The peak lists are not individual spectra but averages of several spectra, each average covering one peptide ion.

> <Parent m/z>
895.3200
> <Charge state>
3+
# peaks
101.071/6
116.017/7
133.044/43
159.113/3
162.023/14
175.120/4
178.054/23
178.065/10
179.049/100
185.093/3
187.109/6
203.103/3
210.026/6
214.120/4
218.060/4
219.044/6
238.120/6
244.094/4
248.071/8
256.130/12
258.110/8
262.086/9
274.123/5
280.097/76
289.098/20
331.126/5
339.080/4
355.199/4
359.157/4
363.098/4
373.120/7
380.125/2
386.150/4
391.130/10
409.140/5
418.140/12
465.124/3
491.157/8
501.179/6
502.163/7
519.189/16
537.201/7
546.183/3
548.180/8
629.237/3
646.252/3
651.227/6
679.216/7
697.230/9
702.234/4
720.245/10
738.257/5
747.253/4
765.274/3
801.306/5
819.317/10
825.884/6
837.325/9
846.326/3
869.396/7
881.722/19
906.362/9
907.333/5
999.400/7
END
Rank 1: VSSC(+57.02)C(+57.02)GSVC(+57.02)SDQGC(+57.02)SQDLC(+57.02)QETC(+57.02) (good)
Mods: carbamidomethylation on C4, carbamidomethylation on C5, carbamidomethylation on C9, carbamidomethylation on C14, carbamidomethylation on C19 and carbamidomethylation on C23 | Chemical formula: C97H158N32O45S6 | Calculated mass: 2682.9383 Da | Order not shown by the fragments: V1-S2, S3-G6, C9-L18
Marked peaks: 179.049: y1 | 280.097: y2 | 133.044: imm(C(cam)) | 289.098: int(C(+57.02)Q) | 519.189: y4-H2O | 256.130: b3-H2O | 418.140: int(C(+57.02)QE) | 391.130: y3-H2O | 720.245: b7-H2O | 819.317: b8-H2O | 697.230: y5 | 837.325: b8 | 262.086: y2-H2O | 258.110: int(QE) | 491.157: int(C(+57.02)SDQ) | 248.071: int(SC(+57.02)) | 679.216: y5-H2O | 537.201: y4 | 187.109: b2 | 651.227: b6 | 101.071: imm(Q) | 738.257: b7 | 907.333: y7-H2O | 274.123: int(LC(+57.02)) | 409.140: y3 | 331.126: int(SDQ) | 218.060: int(C(+57.02)G) | 363.098: int(C(+57.02)SD) | 359.157: int(QET) | 244.094: int(DQ) | 465.124: int(SC(+57.02)C(+57.02)G) | 159.113: a2

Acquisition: Derived from Homo sapiens. Tandem mass spectra were obtained by HCD.